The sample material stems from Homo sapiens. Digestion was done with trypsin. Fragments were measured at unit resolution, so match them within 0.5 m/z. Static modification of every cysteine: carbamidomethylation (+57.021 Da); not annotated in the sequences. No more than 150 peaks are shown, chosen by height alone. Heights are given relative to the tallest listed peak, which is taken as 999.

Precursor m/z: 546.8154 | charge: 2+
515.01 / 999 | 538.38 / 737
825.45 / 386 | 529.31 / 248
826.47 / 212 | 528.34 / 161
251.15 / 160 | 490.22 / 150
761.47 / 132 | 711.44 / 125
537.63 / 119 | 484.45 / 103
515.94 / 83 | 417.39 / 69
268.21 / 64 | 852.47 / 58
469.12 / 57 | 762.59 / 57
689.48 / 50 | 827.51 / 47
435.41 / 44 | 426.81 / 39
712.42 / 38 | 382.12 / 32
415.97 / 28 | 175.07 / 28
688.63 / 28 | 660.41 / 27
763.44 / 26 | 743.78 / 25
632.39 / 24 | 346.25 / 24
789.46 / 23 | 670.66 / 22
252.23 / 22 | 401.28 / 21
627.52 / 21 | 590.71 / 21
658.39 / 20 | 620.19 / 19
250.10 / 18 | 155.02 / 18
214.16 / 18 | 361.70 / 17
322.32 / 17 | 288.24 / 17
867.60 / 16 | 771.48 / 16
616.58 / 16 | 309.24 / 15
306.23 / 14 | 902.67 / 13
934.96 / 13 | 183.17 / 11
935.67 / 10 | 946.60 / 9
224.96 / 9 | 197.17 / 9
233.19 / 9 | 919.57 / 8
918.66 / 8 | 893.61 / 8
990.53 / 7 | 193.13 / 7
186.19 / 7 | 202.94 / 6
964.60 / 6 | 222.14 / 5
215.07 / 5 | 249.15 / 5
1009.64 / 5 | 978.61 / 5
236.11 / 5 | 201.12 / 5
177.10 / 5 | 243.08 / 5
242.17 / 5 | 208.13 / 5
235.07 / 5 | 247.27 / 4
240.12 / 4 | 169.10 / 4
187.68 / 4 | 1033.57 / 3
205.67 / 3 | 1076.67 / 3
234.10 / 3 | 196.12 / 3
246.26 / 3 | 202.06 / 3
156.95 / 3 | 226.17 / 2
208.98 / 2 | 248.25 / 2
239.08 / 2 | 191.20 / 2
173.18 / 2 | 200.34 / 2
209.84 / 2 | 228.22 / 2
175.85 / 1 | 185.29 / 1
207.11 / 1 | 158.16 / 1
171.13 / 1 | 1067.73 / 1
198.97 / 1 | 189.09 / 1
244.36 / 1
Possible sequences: {"(+26)-IKNYILM(ox)R": "35%", "something else": "65%"}
Peaks accounted for: 175.07 [y1]; 251.15 [b2-NH3]; 268.21 [b2]; 382.12 [b3]; 417.39 [y3-H2O]; 435.41 [y3]; 528.34 [b4-NH3]; 537.63 [p-H2O++]; 658.39 [b5]; 711.44 [y5]; 712.42 [y5 iso1]; 825.45 [y6]; 826.47 [y6 iso1]